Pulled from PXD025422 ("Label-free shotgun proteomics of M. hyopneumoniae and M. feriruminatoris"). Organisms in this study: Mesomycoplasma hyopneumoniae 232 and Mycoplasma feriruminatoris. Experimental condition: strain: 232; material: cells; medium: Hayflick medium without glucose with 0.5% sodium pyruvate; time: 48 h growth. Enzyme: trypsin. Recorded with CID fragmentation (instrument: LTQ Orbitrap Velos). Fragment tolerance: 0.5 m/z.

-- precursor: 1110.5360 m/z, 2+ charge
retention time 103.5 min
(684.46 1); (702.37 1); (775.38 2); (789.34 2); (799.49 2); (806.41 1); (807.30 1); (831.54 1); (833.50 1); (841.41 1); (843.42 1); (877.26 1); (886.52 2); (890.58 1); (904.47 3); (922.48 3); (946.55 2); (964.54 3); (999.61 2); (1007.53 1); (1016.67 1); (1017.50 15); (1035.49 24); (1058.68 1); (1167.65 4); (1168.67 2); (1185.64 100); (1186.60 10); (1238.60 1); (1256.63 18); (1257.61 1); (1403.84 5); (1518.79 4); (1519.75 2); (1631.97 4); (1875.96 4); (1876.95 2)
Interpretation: GTMWILDFAPPTDSSQQPTK - probable, 90%
Modified residues: none; Precursor mass error: +0.3 ppm; Bonds covered: 6 of 19; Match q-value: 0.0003; Species: Mesomycoplasma hyopneumoniae; Observed mass: 2219.057 Da
Ion assignments: 1185.64 is y11, 1256.63 is y12 +A, 1403.84 is y13 +F, 1518.79 is y14 +D, 1631.97 is y15 +L, 964.54 is b8, 1035.49 is b9 +A, 1875.96 is b17, 1167.65 is y11-18, 799.49 is b7-18, 946.55 is b8-18, 1017.50 is b9-18, 789.34 is a7, 1186.60 is y11 isotope, 1257.61 is y12 isotope, 1519.75 is y14 isotope, 1876.95 is b17 isotope